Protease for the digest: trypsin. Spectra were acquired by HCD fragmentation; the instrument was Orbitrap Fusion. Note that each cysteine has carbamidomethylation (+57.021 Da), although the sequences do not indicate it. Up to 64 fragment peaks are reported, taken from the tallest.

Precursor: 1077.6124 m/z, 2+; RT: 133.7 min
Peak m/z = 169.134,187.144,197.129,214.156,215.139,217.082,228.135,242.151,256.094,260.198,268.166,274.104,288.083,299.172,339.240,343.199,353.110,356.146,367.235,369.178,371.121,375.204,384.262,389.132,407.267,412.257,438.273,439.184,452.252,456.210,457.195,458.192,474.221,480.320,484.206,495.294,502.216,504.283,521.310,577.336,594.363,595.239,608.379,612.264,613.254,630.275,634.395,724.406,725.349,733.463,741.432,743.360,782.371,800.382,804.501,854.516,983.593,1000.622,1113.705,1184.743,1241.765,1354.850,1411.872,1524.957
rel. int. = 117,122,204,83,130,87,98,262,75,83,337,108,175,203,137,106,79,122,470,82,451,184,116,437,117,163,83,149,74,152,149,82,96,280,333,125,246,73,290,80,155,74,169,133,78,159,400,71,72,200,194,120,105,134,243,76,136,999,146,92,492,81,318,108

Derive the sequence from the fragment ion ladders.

The precursor has m/z 1077.6124 and charge 2+, which gives a neutral mass of 2153.210 Da.

For the y series, read from the C-terminus and start from water plus a proton (19.018):
y2 260.198: +241.180 = a gap, perhaps K + L/I
y3 407.267: +147.069 = F
y4 521.310: +114.043 = N
y5 634.395: +113.085 = L/I
y6 733.463: +99.068 = V
y7 804.501: +71.038 = A
y9 1000.622: +196.121 = a gap, perhaps P + V
y10 1113.705: +113.083 = L/I
y11 1184.743: +71.038 = A
y12 1241.765: +57.022 = G
y13 1354.850: +113.085 = L/I
y14 1411.872: +57.022 = G
y15 1524.957: +113.085 = L/I
Last y ion to whole peptide (MH+): 629.26 = an unresolved gap

b ladder from the N-terminus, baseline proton = 1.007:
b 288.083: +287.076 = an unresolved gap
b 389.132: +101.049 = T
b 502.216: +113.084 = L/I
b 630.275: +128.059 = Q
b 743.360: +113.085 = L/I
b 800.382: +57.022 = G

Together the steps give [287.076]TLQLGLGAL[196.121]AVLNF[241.180], with each open stretch written as its mass. Read L as L or I.

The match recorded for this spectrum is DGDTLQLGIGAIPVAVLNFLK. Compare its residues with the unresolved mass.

Gap 287.076 -> DGD (287.075)
Gap 196.121 -> PV (196.121)
Gap 241.180 -> LK (241.179)
Total: 2153.210 Da calculated, 2153.210 Da from the precursor.

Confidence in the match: 99%
Annotated peaks: 169.13 = internal PV-28 | 187.14 = internal TL-28 | 197.13 = internal PV | 214.16 = internal LQ-28 | 215.14 = internal TL | 217.08 = internal DT | 228.14 = internal LN | 242.15 = internal LQ | 256.09 = internal GDT-18 | 260.20 = y2 | 268.17 = internal PVA | 274.10 = internal GDT | 288.08 = b3 | 299.17 = internal QLG | 343.20 = internal TLQ | 367.24 = internal PVAV | 371.12 = b4-18 | 375.20 = internal LNF | 389.13 = b4 | 407.27 = y3 | 412.26 = internal LQLG | 474.22 = a5 | 480.32 = internal PVAVL | 484.21 = b5-18 | 502.22 = b5 | 504.28 = y4-17 | 521.31 = y4 | 594.36 = internal PVAVLN | 612.26 = b6-18 | 613.25 = b6-17 | 630.28 = b6 | 634.40 = y5 | 725.35 = b7-18 | 733.46 = y6 | 743.36 = b7 | 782.37 = b8-18 | 800.38 = b8 | 804.50 = y7 | 983.59 = y9-17 | 1000.62 = y9 | 1113.71 = y10 | 1184.74 = y11 | 1241.77 = y12 | 1354.85 = y13 | 1411.87 = y14 | 1524.96 = y15